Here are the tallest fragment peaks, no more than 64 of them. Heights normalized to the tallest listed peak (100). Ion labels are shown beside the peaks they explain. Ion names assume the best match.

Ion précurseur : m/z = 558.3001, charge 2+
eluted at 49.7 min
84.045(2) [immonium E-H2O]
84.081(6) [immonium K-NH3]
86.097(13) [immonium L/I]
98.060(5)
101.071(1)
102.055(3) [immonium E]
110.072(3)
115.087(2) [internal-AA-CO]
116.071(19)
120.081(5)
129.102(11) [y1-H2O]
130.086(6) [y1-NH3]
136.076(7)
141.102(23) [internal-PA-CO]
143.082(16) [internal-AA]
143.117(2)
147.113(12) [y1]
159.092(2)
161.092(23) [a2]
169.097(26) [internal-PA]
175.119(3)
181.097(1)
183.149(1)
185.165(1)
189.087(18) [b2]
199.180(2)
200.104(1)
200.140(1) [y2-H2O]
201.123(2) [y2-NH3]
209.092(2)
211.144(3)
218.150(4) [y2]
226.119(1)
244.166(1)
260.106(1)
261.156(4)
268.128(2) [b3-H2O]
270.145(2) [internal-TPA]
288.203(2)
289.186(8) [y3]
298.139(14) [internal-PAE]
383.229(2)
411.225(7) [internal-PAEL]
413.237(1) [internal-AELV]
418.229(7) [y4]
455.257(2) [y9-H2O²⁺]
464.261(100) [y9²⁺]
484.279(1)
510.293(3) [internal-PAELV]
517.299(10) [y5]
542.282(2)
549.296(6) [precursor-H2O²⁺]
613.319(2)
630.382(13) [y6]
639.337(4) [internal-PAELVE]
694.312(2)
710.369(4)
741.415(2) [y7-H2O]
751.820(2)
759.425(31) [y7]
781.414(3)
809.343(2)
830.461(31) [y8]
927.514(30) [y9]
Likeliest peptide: STPAELVEAAK
Match confidence: 99%
Modified residues: none; Molecular formula: C48H82N12O18; Monoisotopic mass: 1114.5870 Da; Intensity explained: 84%; Observed mass: 1114.586 Da

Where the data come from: Species sampled: Methylocystis hydrogenophila. Experimental condition: strain: SC2; material: cells. The peptides come from proteins digested with trypsin. Instrument of acquisition: Q Exactive.